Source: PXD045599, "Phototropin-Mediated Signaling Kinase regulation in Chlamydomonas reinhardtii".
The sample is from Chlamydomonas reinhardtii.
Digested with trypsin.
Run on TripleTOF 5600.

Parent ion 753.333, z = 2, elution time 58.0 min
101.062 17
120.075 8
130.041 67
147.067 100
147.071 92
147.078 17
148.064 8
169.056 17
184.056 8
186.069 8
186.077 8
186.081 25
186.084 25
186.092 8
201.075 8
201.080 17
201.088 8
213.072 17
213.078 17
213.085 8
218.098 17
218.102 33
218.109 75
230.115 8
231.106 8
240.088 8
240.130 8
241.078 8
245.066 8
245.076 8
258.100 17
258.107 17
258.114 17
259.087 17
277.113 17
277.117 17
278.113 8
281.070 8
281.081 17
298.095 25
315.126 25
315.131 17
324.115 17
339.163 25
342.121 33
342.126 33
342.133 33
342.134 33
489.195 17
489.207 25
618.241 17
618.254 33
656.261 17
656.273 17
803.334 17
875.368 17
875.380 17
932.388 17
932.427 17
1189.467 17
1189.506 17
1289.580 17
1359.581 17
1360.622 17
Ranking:
  GQEPDEFEEQVAQ | near certain
Monoisotopic mass: 1504.6318 Da
Intensity explained: 16%
Cleavages seen: 7 of 12
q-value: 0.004
Precursor neutral mass: 1504.651 Da
Labelled peaks:
147.078: y1
186.084: b2
201.088: y2-NH3
218.109: y2
315.131: b3
656.261: b6
803.334: b7
1189.467: b10
1359.581: b12